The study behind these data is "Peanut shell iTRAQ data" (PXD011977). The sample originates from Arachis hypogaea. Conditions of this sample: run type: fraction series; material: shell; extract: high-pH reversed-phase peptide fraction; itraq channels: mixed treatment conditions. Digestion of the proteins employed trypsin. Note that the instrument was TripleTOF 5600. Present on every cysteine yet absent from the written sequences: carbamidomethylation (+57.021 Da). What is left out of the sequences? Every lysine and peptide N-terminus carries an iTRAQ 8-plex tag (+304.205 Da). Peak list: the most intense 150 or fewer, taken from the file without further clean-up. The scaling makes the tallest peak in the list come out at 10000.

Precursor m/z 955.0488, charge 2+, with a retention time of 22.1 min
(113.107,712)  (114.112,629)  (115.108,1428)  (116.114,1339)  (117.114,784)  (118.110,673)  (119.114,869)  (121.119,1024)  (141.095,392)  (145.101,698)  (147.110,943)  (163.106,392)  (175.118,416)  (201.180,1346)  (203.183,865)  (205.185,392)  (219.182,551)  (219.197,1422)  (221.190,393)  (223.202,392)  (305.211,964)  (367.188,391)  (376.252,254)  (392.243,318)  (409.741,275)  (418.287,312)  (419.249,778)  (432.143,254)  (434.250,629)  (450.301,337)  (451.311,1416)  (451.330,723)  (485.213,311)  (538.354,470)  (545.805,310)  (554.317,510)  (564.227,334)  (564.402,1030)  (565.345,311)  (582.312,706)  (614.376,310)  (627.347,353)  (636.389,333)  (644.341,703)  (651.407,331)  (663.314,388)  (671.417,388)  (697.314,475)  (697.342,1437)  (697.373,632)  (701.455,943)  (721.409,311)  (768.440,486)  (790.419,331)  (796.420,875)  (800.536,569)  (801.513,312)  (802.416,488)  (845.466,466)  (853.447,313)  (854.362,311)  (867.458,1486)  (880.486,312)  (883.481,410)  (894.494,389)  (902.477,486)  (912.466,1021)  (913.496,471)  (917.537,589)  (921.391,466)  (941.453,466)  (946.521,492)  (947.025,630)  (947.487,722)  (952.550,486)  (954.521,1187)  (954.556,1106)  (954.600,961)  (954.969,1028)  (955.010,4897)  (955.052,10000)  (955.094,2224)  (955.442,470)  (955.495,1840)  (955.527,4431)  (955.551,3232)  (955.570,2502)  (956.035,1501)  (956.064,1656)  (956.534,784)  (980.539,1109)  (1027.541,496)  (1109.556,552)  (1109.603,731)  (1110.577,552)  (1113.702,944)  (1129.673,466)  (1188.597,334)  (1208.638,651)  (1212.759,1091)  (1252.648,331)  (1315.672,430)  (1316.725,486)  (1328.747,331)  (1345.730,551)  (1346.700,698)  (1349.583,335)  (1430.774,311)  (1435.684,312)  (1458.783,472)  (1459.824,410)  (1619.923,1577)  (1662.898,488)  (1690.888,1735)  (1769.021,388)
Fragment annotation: 451.311 [y1 +K], 564.402 [y2 +I], 701.455 [y3 +H], 800.536 [y4 +V], 1113.702 [y7 +ALE], 1212.759 [y8 +V], 419.249 [b1 +N], 582.312 [b2 +Y], 697.342 [b3 +D], 796.420 [b4 +V], 867.458 [b5 +A], 980.539 [b6 +L], 1109.556 [b7 +E], 1208.638 [b8 +V], 1345.730 [b9 +H], 1458.783 [b10 +I], 554.317 [a2], 946.521 [precursor-NH3 2+], 955.052 [precursor 2+], 305.211 [intact tag], 113.107 [tag reporter], 114.112 [tag reporter], 115.108 [tag reporter], 116.114 [tag reporter], 117.114 [tag reporter], 118.110 [tag reporter], 119.114 [tag reporter], 121.119 [tag reporter], 947.025 [precursor-NH3 2+ 13C]
Hits:
- NYDVALEVHIK (99%)
Modified residues: only the fixed ones | Calculated mass: 1908.0930 Da | Precursor error: -5.2 ppm | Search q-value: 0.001 | Precursor neutral mass: 1908.083 Da